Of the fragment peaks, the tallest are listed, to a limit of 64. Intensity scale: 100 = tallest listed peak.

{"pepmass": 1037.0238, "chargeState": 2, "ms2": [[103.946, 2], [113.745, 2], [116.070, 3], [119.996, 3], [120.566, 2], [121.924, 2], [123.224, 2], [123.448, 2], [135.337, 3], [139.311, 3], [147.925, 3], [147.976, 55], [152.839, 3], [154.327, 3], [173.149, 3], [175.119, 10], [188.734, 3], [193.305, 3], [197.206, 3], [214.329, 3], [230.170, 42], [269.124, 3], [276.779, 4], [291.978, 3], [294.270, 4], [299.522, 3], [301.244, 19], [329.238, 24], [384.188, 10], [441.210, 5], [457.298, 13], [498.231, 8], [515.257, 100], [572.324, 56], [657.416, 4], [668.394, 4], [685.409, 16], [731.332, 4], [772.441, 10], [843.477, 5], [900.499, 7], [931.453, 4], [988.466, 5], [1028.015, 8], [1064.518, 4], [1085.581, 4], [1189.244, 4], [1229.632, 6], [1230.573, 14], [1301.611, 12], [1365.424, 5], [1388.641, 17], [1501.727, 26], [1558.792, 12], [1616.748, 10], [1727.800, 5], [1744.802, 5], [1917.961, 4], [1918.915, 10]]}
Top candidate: [TMT6plex]-VQDLSAGGQGSITDGGPER
Certainty: 99%
Calculated monoisotopic mass: 2072.0337 Da; Mass error: -0.3 ppm; Backbone bonds with an ion: 13 of 18; From protein: Taxilin alpha (TXLNA, A0A8C0TC02); Organism: Canis lupus; Measured neutral mass: 2072.033 Da; Order taken from the database: G8-Q9, T13-D14, G15-E18
Identified fragments: y1 at 175.119 | whole tag at 230.170 | a1 at 301.244 | b1 at 329.238 | y3-NH3 at 384.188 | y4-NH3 at 441.210 | b2 at 457.298 | y5-NH3 at 498.231 | y5 at 515.257 | b3 at 572.324 | a4 at 657.416 | b4 at 685.409 | y7 at 731.332 | b5 at 772.441 | b6 at 843.477 | b7 at 900.499 | y9 at 931.453 | y10 at 988.466 | p-H2O^2+ at 1028.015 | b9 at 1085.581 | b11 at 1229.632 | y13 at 1230.573 | y14 at 1301.611 | y15 at 1388.641 | y16 at 1501.727 | b14 at 1558.792 | y17 at 1616.748 | y18 at 1744.802

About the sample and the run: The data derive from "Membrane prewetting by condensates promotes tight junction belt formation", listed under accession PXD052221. The sample analysed here came from Canis lupus familiaris. Experimental condition: strain: MDCK-II. For digestion, trypsin was used. MS/MS acquired on Orbitrap Fusion Lumos.